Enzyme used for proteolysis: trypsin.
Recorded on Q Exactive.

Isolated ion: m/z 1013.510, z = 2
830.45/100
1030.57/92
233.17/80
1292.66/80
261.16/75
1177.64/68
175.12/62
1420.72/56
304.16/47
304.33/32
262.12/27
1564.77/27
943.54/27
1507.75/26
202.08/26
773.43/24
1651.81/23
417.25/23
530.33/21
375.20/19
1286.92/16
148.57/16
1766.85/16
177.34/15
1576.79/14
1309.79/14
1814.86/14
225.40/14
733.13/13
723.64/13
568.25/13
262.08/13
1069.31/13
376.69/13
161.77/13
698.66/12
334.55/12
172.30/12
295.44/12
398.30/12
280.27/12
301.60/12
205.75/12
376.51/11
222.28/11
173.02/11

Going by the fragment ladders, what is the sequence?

The precursor ion (m/z 1013.510, charge 2+) has a neutral mass of 2025.005 Da.

y-ion ladder, read starting at the C-terminus, from H2O plus a proton (19.018):
y1 175.12: +156.10 = R
y2 304.16: +129.04 = E
y3 417.25: +113.09 = L/I
y4 530.33: +113.08 = L/I
y6 773.43: +243.10 = a gap that fits D + Q, or E + N, or G + W (order open)
y7 830.45: +57.02 = G
y8 943.54: +113.09 = L/I
y9 1030.57: +87.03 = S
y10 1177.64: +147.07 = F
y11 1292.66: +115.02 = D
y12 1420.72: +128.06 = Q
y13 1507.75: +87.03 = S
y14 1564.77: +57.02 = G
y15 1651.81: +87.04 = S
Between the last y ion and the whole peptide (MH+): 374.20 = a gap, left open

The b ions, taken from the N-terminus, build up from a proton (1.007):
b2 261.16: +260.15 = a gap that fits F + L/I (order open)
b3 375.20: +114.04 = N

Result: <260.15>NSGSQDFSLG<243.10>LLER, incomplete where a mass is shown. Each L may be isoleucine.

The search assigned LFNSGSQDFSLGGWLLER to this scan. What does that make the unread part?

260.15: LF, 260.152 by calculation
243.10: GW, 243.101 by calculation
Its calculated mass is 2024.996 Da, and the precursor gives 2025.005.

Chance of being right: 99%
Ions assigned:
  830.45 y(7)
  1030.57 y(9)
  233.17 a(2)
  1292.66 y(11)
  261.16 b(2)
  1177.64 y(10)
  175.12 y(1)
  1420.72 y(12)
  304.16 y(2)
  262.12 int FN
  1564.77 y(14)
  943.54 y(8)
  1507.75 y(13)
  202.08 int NS
  773.43 y(6)
  1651.81 y(15)
  417.25 y(3)
  530.33 y(4)
  375.20 b(3)